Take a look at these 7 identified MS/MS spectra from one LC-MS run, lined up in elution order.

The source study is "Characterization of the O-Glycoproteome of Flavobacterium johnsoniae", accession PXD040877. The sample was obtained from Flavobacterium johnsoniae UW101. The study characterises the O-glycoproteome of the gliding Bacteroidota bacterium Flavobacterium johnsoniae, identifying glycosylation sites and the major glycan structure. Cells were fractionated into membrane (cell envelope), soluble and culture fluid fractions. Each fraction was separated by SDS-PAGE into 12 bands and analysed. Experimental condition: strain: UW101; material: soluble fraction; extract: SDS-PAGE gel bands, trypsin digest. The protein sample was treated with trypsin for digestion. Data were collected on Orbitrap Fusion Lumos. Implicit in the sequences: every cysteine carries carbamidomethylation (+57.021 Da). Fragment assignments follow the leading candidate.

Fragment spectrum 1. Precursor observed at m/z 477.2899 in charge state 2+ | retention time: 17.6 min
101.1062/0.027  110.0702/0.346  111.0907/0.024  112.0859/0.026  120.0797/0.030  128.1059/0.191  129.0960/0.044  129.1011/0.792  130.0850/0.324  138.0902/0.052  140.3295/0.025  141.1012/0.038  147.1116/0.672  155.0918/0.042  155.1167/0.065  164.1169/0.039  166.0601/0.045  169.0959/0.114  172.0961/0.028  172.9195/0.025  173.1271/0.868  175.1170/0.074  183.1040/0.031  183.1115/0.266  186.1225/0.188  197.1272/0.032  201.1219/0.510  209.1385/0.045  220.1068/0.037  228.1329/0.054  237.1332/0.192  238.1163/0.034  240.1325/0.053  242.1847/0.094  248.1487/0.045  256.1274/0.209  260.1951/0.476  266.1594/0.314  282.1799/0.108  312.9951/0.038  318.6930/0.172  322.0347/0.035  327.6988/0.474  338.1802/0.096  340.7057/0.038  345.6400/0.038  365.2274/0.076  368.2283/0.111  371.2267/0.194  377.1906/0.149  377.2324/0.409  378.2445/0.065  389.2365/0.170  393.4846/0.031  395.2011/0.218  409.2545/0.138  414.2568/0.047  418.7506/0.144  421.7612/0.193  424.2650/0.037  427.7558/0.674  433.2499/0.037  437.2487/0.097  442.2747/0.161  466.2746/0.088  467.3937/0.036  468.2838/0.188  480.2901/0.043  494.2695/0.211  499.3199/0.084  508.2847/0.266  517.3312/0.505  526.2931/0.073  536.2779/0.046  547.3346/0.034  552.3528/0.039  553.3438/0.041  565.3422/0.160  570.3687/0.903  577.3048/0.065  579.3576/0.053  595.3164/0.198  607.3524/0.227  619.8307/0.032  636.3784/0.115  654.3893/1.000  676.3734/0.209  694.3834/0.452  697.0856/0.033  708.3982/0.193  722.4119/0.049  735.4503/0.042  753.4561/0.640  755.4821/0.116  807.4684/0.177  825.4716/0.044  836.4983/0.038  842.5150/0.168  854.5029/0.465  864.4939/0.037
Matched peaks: 147.1116 -> y_1 | 260.1951 -> y_2 | 389.2365 -> y_3 | 517.3312 -> y_4 | 654.3893 -> y_5 | 327.6988 -> y_5^2 | 753.4561 -> y_6 | 377.2324 -> y_6^2 | 854.5029 -> y_7 | 427.7558 -> y_7^2 | 201.1219 -> b_2 | 437.2487 -> b_4 | 565.3422 -> b_5 | 694.3834 -> b_6 | 807.4684 -> b_7 | 129.1011 -> y_1-18 | 130.0850 -> y_1-17 | 242.1847 -> y_2-18 | 371.2267 -> y_3-18 | 499.3199 -> y_4-18 | 636.3784 -> y_5-18 | 318.6930 -> y_5-18^2 | 735.4503 -> y_6-18 | 368.2283 -> y_6-18^2 | 836.4983 -> y_7-18 | 418.7506 -> y_7-18^2 | 183.1115 -> b_2-18 | 282.1799 -> b_3-18 | 547.3346 -> b_5-18 | 676.3734 -> b_6-18 | 173.1271 -> a_2 | 409.2545 -> a_4 | 468.2838 -> prec-18^2 | 209.1385 -> VH-28 internal | 237.1332 -> VH internal | 266.1594 -> HK internal | 338.1802 -> TVH internal | 365.2274 -> VHK internal | 377.1906 -> HKE-18 internal | 395.2011 -> HKE internal | 466.2746 -> TVHK internal | 494.2695 -> VHKE internal | 508.2847 -> HKEI internal | 101.1062 -> immonium K | 110.0702 -> immonium H
What it could be:
* VTVHKEIK (almost certain, 99%)
Cleavages seen: 7 of 7
Species: Flavobacterium johnsoniae

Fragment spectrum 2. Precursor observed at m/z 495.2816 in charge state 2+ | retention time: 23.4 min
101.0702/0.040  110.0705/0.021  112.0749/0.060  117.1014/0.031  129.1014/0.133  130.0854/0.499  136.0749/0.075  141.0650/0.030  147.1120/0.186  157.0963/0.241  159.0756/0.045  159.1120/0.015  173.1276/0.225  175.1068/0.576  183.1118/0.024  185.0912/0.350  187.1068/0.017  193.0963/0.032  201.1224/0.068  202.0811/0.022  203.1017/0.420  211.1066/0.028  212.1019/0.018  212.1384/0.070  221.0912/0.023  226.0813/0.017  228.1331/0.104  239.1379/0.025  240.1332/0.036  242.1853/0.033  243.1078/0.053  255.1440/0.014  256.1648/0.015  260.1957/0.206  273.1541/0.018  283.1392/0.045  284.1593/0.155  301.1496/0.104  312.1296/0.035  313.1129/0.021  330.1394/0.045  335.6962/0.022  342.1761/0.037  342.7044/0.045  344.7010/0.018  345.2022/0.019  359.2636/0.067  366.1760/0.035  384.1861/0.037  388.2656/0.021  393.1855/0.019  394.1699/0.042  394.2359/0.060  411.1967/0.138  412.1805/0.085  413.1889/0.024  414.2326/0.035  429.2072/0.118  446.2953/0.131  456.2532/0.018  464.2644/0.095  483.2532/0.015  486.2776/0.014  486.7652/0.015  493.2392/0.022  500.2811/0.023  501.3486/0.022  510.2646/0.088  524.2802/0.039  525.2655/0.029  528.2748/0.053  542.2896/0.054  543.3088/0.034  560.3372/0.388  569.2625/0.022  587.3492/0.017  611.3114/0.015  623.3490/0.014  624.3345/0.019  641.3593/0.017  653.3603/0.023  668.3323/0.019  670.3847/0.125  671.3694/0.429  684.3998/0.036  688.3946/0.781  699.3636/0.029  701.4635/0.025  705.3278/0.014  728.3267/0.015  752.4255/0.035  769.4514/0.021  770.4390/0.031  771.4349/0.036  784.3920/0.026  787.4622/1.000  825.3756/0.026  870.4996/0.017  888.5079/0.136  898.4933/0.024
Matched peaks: 147.1120 -> y_1 | 260.1957 -> y_2 | 359.2636 -> y_3 | 446.2953 -> y_4 | 560.3372 -> y_5 | 688.3946 -> y_6 | 344.7010 -> y_6^2 | 787.4622 -> y_7 | 394.2359 -> y_7^2 | 888.5079 -> y_8 | 203.1017 -> b_2 | 129.1014 -> y_1-18 | 130.0854 -> y_1-17 | 242.1853 -> y_2-18 | 543.3088 -> y_5-17 | 670.3847 -> y_6-18 | 671.3694 -> y_6-17 | 335.6962 -> y_6-18^2 | 769.4514 -> y_7-18 | 770.4390 -> y_7-17 | 870.4996 -> y_8-18 | 185.0912 -> b_2-18 | 284.1593 -> b_3-18 | 175.1068 -> a_2 | 486.2776 -> prec-18^2 | 486.7652 -> prec-17^2 | 159.1120 -> SV-28 internal | 173.1276 -> TV-28 internal | 183.1118 -> TV-18 internal | 187.1068 -> SV internal | 201.1224 -> TV internal | 202.0811 -> NS internal | 228.1331 -> VQ internal | 243.1078 -> QN internal | 283.1392 -> NSV-18 internal | 301.1496 -> NSV internal | 312.1296 -> QNS-18 internal | 330.1394 -> QNS internal | 342.1761 -> VQN internal | 414.2326 -> NSVL internal | 429.2072 -> VQNS internal | 101.0702 -> immonium Q
What it could be:
* TTVQNSVLK (almost certain, 99%)
Cleavages seen: 8 of 8
Species: Flavobacterium johnsoniae

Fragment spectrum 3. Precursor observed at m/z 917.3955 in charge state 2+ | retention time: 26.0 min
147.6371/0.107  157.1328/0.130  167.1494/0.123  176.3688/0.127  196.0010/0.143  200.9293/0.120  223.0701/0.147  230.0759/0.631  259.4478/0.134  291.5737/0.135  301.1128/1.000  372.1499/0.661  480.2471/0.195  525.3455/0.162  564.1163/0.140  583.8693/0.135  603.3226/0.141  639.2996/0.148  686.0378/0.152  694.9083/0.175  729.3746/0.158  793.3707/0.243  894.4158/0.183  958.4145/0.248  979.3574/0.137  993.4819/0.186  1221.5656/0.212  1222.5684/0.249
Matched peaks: 480.2471 -> y_4 | 958.4145 -> y_8 | 230.0759 -> b_2 | 301.1128 -> b_3 | 372.1499 -> b_4 | 793.3707 -> y_7-64 | 894.4158 -> y_8-64
What it could be:
* NDAAINNYTTM[Oxidation]ESM[Oxidation]VK (highly likely, 90%)
Cleavages seen: 5 of 15
Species: Flavobacterium johnsoniae

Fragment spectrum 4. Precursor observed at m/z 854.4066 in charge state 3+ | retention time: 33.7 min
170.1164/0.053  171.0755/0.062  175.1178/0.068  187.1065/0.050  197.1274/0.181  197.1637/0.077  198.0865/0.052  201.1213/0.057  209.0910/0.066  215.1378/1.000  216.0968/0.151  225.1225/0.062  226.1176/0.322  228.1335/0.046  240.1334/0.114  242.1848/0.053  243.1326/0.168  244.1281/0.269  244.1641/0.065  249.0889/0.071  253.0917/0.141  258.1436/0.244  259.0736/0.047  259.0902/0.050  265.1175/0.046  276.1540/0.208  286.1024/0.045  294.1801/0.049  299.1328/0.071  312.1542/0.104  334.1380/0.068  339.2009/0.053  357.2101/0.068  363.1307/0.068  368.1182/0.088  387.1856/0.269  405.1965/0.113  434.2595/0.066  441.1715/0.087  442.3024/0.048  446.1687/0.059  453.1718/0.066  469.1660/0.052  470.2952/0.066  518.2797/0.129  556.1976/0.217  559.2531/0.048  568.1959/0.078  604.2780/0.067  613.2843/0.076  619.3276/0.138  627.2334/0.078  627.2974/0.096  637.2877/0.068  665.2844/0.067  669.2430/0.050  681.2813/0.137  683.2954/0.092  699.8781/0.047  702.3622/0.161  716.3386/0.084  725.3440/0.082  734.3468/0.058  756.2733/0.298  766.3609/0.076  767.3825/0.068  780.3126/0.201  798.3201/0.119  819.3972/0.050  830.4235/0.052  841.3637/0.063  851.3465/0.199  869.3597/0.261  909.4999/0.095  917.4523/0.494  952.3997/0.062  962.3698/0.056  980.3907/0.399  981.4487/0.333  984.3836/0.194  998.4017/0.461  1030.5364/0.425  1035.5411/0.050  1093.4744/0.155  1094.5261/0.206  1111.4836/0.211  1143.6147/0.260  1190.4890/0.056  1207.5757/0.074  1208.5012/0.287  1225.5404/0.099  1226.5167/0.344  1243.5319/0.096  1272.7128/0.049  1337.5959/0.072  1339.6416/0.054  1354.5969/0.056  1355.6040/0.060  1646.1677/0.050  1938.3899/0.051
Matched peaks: 276.1540 -> y_2 | 405.1965 -> y_3 | 518.2797 -> y_4 | 619.3276 -> y_5 | 766.3609 -> y_6 | 981.4487 -> y_8 | 1094.5261 -> y_9 | 243.1326 -> b_2 | 683.2954 -> b_6 | 798.3201 -> b_7 | 869.3597 -> b_8 | 998.4017 -> b_9 | 1111.4836 -> b_10 | 1226.5167 -> b_11 | 1354.5969 -> b_12 | 734.3468 -> b_13^2 | 258.1436 -> y_2-18 | 387.1856 -> y_3-18 | 702.3622 -> y_6-64 | 830.4235 -> y_7-64 | 917.4523 -> y_8-64 | 1030.5364 -> y_9-64 | 1143.6147 -> y_10-64 | 1207.5757 -> y_21-18^2 | 225.1225 -> b_2-18 | 312.1542 -> b_3-18 | 665.2844 -> b_6-18 | 780.3126 -> b_7-18 | 851.3465 -> b_8-18 | 980.3907 -> b_9-18 | 1093.4744 -> b_10-18 | 1208.5012 -> b_11-18 | 725.3440 -> b_13-18^2 | 215.1378 -> a_2 | 841.3637 -> a_8 | 198.0865 -> SQ-18 internal | 201.1213 -> IS internal | 216.0968 -> SQ internal | 242.1848 -> KL internal | 244.1281 -> DK internal | 249.0889 -> M[Oxidation]T internal | 253.0917 -> DH internal | 259.0902 -> EE internal | 357.2101 -> IDK internal | 363.1307 -> SQM[Oxidation] internal | 368.1182 -> DHD internal | 441.1715 -> STDH internal | 442.3024 -> KLIS internal | 453.1718 -> HDAE internal | 469.1660 -> TDHD internal | 470.2952 -> IDKL internal | 1355.6040 -> b_12 13C
What it could be:
* EISTDHDAEIDKLISQM[Oxidation]TLEEK (almost certain, 99%)
Cleavages seen: 15 of 21
Species: Flavobacterium johnsoniae

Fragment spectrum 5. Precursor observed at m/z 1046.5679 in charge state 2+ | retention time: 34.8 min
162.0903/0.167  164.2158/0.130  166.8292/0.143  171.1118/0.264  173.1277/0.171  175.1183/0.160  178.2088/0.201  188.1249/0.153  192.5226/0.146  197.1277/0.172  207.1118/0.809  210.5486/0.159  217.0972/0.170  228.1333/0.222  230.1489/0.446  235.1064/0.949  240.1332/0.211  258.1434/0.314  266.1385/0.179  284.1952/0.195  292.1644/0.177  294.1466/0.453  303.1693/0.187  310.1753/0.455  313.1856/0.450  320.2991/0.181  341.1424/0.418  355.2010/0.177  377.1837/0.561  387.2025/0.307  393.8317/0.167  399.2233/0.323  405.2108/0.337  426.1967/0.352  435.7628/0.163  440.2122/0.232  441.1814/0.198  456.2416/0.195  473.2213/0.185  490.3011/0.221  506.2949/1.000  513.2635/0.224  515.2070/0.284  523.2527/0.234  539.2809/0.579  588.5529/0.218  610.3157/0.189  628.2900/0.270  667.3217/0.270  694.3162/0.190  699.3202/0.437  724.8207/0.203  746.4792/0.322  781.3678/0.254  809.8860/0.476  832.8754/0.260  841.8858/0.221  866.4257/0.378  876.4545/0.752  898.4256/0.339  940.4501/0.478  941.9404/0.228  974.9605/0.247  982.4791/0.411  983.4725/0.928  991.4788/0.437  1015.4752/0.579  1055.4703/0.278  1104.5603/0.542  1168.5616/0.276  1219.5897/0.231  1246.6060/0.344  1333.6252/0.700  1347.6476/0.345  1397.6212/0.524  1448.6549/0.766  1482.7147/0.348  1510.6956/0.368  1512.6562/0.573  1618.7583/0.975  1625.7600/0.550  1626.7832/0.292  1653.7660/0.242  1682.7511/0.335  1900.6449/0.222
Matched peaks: 310.1753 -> y_2 | 746.4792 -> y_6 | 426.1967 -> b_4 | 539.2809 -> b_5 | 610.3157 -> b_6 | 292.1644 -> y_2-18
What it could be:
* [Gln->pyro-Glu]-QSVQLAVHEQKDPLLIYK (highly likely, 90%)
Cleavages seen: 5 of 17
Species: Flavobacterium johnsoniae

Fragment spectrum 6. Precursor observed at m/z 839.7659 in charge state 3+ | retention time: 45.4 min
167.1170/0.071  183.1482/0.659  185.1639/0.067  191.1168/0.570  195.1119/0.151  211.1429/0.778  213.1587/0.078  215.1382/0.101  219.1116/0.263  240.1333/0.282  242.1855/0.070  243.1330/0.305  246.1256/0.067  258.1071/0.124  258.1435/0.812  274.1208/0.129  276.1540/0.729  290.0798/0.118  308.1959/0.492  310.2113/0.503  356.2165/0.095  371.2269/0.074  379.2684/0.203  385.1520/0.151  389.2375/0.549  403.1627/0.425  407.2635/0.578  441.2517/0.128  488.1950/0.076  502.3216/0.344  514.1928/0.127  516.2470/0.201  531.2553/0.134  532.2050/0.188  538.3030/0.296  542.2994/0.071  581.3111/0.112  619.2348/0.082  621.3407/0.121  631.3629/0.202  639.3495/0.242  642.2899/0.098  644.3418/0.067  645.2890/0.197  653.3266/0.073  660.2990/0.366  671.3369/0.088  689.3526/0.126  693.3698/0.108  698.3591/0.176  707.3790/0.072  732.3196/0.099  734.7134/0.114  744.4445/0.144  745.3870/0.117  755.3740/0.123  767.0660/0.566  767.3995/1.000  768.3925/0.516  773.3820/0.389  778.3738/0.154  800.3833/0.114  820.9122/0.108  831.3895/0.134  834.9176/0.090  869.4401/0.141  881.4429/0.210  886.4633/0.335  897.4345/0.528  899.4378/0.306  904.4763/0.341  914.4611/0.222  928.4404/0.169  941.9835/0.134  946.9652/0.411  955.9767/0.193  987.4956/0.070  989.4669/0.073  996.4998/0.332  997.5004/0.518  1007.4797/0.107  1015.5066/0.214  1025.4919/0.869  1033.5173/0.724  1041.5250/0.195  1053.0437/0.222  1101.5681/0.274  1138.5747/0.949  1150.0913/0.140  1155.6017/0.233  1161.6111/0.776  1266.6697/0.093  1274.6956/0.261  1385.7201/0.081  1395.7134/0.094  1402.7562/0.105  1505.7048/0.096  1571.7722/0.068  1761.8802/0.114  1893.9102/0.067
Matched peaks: 276.1540 -> y_2 | 389.2375 -> y_3 | 502.3216 -> y_4 | 631.3629 -> y_5 | 744.4445 -> y_6 | 904.4763 -> y_7 | 1033.5173 -> y_8 | 1161.6111 -> y_9 | 581.3111 -> y_9^2 | 1274.6956 -> y_10 | 1402.7562 -> y_11 | 1761.8802 -> y_14 | 881.4429 -> y_14^2 | 946.9652 -> y_15^2 | 996.4998 -> y_16^2 | 1053.0437 -> y_17^2 | 1101.5681 -> y_18^2 | 734.7134 -> y_18^3 | 1150.0913 -> y_19^2 | 767.0660 -> y_19^3 | 219.1116 -> b_2 | 258.1435 -> y_2-18 | 371.2269 -> y_3-18 | 886.4633 -> y_7-18 | 1015.5066 -> y_8-18 | 1385.7201 -> y_11-17 | 693.3698 -> y_11-17^2 | 987.4956 -> y_16-18^2 | 191.1168 -> a_2 | 308.1959 -> PPL internal | 310.2113 -> PLV internal | 356.2165 -> LEI internal | 385.1520 -> ECL-18 internal | 403.1627 -> ECL internal | 407.2635 -> PPLV internal | 441.2517 -> PLVM internal | 488.1950 -> TEEQ internal | 516.2470 -> CLEI internal | 531.2553 -> IKEC internal | 532.2050 -> ECLE internal | 538.3030 -> PPLVM internal | 542.2994 -> PLVMT internal | 639.3495 -> PPLVMT internal | 671.3369 -> PLVMTE internal | 767.3995 -> y_19^3 13C
What it could be:
* FAPPLVMTEEQIKECLEIIEK (almost certain, 99%)
Cleavages seen: 16 of 20
Species: Flavobacterium johnsoniae

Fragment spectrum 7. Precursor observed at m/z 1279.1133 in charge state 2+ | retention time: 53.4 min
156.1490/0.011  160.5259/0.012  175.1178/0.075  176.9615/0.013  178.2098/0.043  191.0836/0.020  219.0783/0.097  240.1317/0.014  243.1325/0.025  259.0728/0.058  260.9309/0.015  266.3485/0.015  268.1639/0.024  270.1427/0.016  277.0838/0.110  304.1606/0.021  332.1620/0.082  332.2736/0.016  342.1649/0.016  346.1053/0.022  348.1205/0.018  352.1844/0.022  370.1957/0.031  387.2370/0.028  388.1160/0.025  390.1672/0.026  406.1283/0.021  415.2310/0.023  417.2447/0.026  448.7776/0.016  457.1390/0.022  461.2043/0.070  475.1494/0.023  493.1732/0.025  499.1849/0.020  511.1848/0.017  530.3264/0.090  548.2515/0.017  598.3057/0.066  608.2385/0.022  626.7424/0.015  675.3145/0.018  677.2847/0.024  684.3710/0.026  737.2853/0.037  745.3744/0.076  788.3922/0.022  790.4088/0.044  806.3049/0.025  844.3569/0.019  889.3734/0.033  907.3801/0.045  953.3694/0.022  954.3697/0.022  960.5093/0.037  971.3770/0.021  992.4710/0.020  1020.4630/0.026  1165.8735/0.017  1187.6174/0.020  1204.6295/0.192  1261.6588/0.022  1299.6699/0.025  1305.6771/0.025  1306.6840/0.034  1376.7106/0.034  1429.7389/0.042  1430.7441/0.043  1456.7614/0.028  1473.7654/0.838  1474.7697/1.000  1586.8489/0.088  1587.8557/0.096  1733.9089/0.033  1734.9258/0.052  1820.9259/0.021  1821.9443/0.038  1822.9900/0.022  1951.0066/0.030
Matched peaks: 175.1178 -> y_1 | 304.1606 -> y_2 | 417.2447 -> y_3 | 530.3264 -> y_4 | 790.4088 -> y_6 | 960.5093 -> y_8 | 1204.6295 -> y_10 | 1305.6771 -> y_11 | 1376.7106 -> y_12 | 1473.7654 -> y_13 | 1586.8489 -> y_14 | 1733.9089 -> y_15 | 219.0783 -> b_2 | 332.1620 -> b_3 | 461.2043 -> b_4 | 608.2385 -> b_5 | 737.2853 -> b_6 | 971.3770 -> b_8 | 268.1639 -> b_3-64 | 806.3049 -> b_7-18 | 907.3801 -> b_8-64 | 953.3694 -> b_8-18 | 1020.4630 -> b_9-64 | 191.0836 -> a_2 | 243.1325 -> LE internal | 259.0728 -> EM[Oxidation]-18 internal | 270.1427 -> PAT internal | 277.0838 -> EM[Oxidation] internal | 388.1160 -> EM[Oxidation]E-18 internal | 390.1672 -> LEM[Oxidation] internal | 406.1283 -> EM[Oxidation]E internal | 415.2310 -> PFGI internal | 511.1848 -> M[Oxidation]ESF internal | 675.3145 -> PFGIME internal | 954.3697 -> b_8-18 13C | 1306.6840 -> y_11 13C | 1474.7697 -> y_13 13C | 1587.8557 -> y_14 13C | 1734.9258 -> y_15 13C
What it could be:
* M[Oxidation]ALEM[Oxidation]ESFIPATPFGIMELLER (almost certain, 99%)
Cleavages seen: 17 of 21
Species: Flavobacterium johnsoniae